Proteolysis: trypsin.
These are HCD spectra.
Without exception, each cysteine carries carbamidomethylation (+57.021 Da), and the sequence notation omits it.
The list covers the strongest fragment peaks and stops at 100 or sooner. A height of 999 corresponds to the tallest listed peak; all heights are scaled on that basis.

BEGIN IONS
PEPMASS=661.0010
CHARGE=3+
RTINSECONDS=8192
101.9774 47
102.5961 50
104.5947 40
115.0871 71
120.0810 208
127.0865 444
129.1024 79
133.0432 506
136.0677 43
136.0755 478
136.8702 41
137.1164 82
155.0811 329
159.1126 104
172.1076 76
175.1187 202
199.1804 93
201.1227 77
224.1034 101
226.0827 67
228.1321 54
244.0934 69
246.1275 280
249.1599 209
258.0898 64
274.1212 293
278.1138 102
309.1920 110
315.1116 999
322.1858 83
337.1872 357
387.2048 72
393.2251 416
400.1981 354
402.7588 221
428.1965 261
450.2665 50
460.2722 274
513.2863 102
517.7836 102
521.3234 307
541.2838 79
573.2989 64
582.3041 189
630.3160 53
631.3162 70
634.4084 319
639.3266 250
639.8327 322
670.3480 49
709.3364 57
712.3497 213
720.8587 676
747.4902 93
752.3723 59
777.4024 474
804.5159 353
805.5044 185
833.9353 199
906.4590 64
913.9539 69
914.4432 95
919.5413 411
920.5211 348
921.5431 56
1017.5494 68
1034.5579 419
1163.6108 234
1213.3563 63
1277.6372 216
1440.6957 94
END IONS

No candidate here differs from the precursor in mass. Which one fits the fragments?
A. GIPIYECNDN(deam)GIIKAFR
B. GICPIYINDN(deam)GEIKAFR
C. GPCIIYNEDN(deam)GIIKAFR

Answer: C
The counts of b and y ions that match are 12 for A, 12 for B and 25 for C.

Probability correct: 0.99
Assigned peaks:
ion	m/z
b3	315.1116
y12^2	720.8587
imm. C(cam)	133.0432
imm. Y	136.0755
y13^2	777.4024
a2	127.0865
y9	1034.5579
y3	393.2251
y8	919.5413
a4	400.1981
y7	804.5159
b2	155.0811
y11^2 M+1	639.8327
y5	634.4084
y4	521.3234
CI internal	274.1212
CI-28 internal	246.1275
y8^2	460.2722
b4	428.1965
y11^2	639.3266
y10	1163.6108
y7^2	402.7588
y11	1277.6372
y12-17^2	712.3497
imm. F	120.0810
y1	175.1187
y14^2	833.9353
y10^2	582.3041
y5-17^2	309.1920
a5	513.2863
YN internal	278.1138
y9^2	517.7836
y12	1440.6957
y6	747.4902
y2	322.1858
b5	541.2838
CII internal	387.2048
NE internal	244.0934
y15^2	913.9539
y9-17	1017.5494
NE-18 internal	226.0827
PC internal	258.0898
y10-18^2	573.2989
y11-18^2	630.3160